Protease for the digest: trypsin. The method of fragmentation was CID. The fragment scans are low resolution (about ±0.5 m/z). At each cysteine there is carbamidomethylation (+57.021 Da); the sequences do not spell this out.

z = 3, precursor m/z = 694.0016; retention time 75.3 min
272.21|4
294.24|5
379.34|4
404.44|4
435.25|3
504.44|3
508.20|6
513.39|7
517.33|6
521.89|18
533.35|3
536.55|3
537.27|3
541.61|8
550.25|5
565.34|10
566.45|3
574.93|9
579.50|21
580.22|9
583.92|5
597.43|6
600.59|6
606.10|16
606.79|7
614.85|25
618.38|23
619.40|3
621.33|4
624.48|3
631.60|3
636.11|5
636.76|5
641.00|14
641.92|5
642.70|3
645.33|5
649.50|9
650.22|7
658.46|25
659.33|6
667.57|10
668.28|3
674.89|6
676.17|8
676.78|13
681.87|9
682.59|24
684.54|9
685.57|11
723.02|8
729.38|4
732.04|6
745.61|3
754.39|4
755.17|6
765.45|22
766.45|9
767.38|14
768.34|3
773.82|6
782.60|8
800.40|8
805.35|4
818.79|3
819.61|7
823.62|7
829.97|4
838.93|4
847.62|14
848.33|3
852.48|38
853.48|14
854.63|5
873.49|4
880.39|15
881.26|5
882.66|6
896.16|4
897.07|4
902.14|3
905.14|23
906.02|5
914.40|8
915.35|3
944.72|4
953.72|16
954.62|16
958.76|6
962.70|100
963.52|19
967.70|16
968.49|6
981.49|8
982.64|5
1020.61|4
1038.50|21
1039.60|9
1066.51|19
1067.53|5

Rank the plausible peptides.
#1 GVDDGERANQGESFTISGIK | 99%

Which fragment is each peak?
272.21: b3, 517.33: y5, 521.89: b10^2, 574.93: y11-18^2, 614.85: b12^2, 618.38: y6, 619.40: y6 isotope, 641.00: y12^2, 649.50: b13-18^2, 658.46: b13^2, 676.78: y13^2, 729.38: b7, 765.45: y7, 766.45: y7 isotope, 782.60: b15^2, 800.40: b8, 847.62: y16^2, 852.48: y8, 853.48: y8 isotope, 905.14: y17^2, 914.40: b9, 915.35: b9 isotope, 962.70: y18^2, 967.70: b19^2, 981.49: y9, 982.64: y9 isotope, 1038.50: y10, 1039.60: y10 isotope